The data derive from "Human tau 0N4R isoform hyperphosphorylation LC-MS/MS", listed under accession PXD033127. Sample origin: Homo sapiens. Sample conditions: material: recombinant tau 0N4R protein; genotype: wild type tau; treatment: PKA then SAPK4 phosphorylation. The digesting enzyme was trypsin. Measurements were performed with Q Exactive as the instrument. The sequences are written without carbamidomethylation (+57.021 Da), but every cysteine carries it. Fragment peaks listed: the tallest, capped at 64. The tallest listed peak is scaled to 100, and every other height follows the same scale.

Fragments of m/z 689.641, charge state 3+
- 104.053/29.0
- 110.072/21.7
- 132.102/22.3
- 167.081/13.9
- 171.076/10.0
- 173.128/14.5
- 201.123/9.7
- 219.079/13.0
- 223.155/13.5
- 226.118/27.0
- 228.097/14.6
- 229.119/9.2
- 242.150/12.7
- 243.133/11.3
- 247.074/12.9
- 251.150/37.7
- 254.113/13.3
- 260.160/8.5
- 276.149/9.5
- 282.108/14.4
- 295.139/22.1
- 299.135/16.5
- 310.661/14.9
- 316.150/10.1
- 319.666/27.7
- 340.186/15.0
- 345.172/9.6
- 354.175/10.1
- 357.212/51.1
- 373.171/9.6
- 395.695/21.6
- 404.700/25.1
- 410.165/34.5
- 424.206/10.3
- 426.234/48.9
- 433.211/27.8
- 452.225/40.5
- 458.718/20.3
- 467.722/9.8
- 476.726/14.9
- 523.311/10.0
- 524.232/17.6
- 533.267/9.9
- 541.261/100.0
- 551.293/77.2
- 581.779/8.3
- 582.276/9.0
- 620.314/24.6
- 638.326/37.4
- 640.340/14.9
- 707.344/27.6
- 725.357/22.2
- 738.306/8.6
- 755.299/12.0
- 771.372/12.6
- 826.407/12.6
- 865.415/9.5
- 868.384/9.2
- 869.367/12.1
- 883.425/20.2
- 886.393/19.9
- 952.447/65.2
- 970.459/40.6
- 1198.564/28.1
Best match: HLSNVSSTGSIDMVDS(ph)PQL - 98%
Mods: phosphorylation on S16
Molecular formula: C82H136N23O35PS
Monoisotopic mass: 2065.9028 Da
Intensity explained: 78%
Bonds covered: 13 of 18
Protein: Microtubule-associated protein tau (MAPT, P10636)
Position in protein: 724-742
Labelled peaks: [(104.053, "imm(M)"), (110.072, "imm(H)"), (132.102, "y1"), (173.128, "LS-CO internal"), (201.123, "LS internal"), (219.079, "DM-CO internal"), (223.155, "a2"), (226.118, "PQ internal"), (229.119, "ID internal"), (242.150, "y2-H2O"), (243.133, "y2-NH3"), (247.074, "DM internal"), (251.150, "b2"), (260.160, "y2"), (276.149, "b5^2"), (310.661, "b6-H2O^2"), (316.150, "SID internal"), (319.666, "b6^2"), (340.186, "y3-NH3"), (354.175, "b7-H2O^2"), (357.212, "y3"), (373.171, "GSID internal"), (404.700, "b8-H2O^2"), (426.234, "y4-H3PO4"), (433.211, "b9-H2O^2"), (452.225, "b4"), (476.726, "b10-H2O^2"), (533.267, "b11-H2O^2"), (541.261, "y5-H3PO4"), (551.293, "b5"), (620.314, "b6-H2O"), (638.326, "b6"), (707.344, "b7-H2O"), (725.357, "b7"), (738.306, "y6"), (771.372, "y7-H3PO4"), (826.407, "b8"), (865.415, "b9-H2O"), (883.425, "b9"), (886.393, "y8-H3PO4"), (952.447, "b10-H2O"), (970.459, "b10"), (1198.564, "b12")]